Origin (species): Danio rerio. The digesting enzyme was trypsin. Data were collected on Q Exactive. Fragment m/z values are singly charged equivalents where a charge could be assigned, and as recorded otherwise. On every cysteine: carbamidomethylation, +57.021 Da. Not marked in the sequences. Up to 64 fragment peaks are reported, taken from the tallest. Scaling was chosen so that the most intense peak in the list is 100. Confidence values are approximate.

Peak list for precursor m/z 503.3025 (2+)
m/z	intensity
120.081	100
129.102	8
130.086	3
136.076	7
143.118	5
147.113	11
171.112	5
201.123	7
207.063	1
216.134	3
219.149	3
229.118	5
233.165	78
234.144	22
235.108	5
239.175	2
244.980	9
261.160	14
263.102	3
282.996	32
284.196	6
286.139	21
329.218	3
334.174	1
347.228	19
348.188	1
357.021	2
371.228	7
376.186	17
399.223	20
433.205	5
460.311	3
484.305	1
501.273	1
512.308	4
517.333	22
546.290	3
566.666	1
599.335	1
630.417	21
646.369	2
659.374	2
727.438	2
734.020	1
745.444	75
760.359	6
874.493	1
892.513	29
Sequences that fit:
* LFDIGLLSK (almost certain)
Chemical formula: C48H80N10O13 | Theoretical neutral mass: 1004.5906 Da | Matched intensity: 87% | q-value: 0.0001 | Protein: Plectin isoform X1 (plecb, A0A8M9PDC8) | Residues: 4048-4056 | Organism: Danio rerio | Precursor neutral mass: 1004.590 Da | Order not shown by the fragments: none
Assignments: 120.081 Imm-F, 233.165 a(2), 745.444 y(7), 892.513 y(8), 234.144 y(2), 517.333 y(5), 630.417 y(6), 286.139 internal DIG, 399.223 internal DIGL, 347.228 y(3), 376.186 b(3), 261.160 b(2), 147.113 y(1), 129.102 y(1)-H2O, 371.228 internal GLLS, 201.123 internal LS, 284.196 internal IGL, 229.118 internal DI, 433.205 internal FDIG, 235.108 internal FD-CO, 171.112 internal IG, 143.118 internal IG-CO, 329.218 y(3)-H2O, 263.102 internal FD, 130.086 y(1)-NH3, 546.290 b(5), 216.134 y(2)-H2O, 460.311 y(4), 727.438 y(7)-H2O, 659.374 b(6), 348.188 a(3)